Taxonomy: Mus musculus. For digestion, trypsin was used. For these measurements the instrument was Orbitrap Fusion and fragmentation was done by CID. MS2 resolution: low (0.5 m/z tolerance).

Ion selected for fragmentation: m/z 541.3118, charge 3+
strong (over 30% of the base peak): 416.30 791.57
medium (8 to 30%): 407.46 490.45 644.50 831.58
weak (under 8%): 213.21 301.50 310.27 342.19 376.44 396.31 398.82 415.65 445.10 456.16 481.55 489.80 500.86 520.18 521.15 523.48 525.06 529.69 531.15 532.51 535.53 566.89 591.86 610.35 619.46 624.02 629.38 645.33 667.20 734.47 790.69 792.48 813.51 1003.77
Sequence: (+229.16)-SITLFPDENK(+229.16), near certain
Calculated mass: 1620.9129 Da
Mass error: +0.4 ppm
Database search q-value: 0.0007
Protein: Ryanodine receptor 2 (Ryr2, E9Q401)
Position in protein: 1736-1745
Organism: Mus musculus
Neutral mass: 1620.914 Da
Residues the ladder does not order: S1-L4
Labelled peaks: y1 (376.44) | b5(2+) (396.31) | y5-H2O(2+) (407.46) | y5(2+) (416.30) | y6(2+) (489.80) | y2 (490.45) | b8(2+) (566.89) | y3 (619.46) | b4 (644.50) | b4 M+1 (645.33) | y4 (734.47) | b5 (791.57) | b5 M+1 (792.48) | y5 (831.58)